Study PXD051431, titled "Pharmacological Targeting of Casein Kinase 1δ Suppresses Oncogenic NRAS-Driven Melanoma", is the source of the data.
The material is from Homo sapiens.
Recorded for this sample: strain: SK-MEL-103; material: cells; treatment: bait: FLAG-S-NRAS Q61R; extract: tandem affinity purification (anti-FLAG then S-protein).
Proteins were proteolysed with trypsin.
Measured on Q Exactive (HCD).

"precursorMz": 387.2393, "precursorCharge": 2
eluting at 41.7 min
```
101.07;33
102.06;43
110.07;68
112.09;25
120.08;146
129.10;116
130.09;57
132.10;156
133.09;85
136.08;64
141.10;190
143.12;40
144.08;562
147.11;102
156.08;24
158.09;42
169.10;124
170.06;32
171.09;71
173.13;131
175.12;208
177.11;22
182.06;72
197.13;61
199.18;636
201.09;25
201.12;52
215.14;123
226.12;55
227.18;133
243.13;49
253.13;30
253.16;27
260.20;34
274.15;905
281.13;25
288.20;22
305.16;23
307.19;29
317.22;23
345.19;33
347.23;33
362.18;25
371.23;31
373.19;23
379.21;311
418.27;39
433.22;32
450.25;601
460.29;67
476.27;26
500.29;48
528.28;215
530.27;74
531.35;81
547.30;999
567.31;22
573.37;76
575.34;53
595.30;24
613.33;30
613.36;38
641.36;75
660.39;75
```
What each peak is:
ion	m/z
imm. R-NH3	112.09
imm. F	120.08
int PA-CO	141.10
y1-NH3	158.09
int PA	169.10
y1	175.12
a2	199.18
int PAG	226.12
b2	227.18
y5(2+)	274.15
y2-NH3	305.16
y3-NH3	362.18
int PAGF	373.19
y3	379.21
y4-NH3	433.22
y4	450.25
y5-NH3	530.27
y5	547.30
Match: LLPAGFR
ID confidence: 0.99
Monoisotopic mass: 772.4596 Da | Precursor mass error: +5.8 ppm | Explained intensity: 59% | Bond coverage: 4 of 6 | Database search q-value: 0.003 | Source protein: Tropomodulin-3 (TMOD3, Q9NYL9) | Location: 45-51 | Species: Homo sapiens | Measured neutral mass: 772.464 Da | Cleavage: one end was not made by the enzyme | Residues whose order the peaks leave open: G5-F6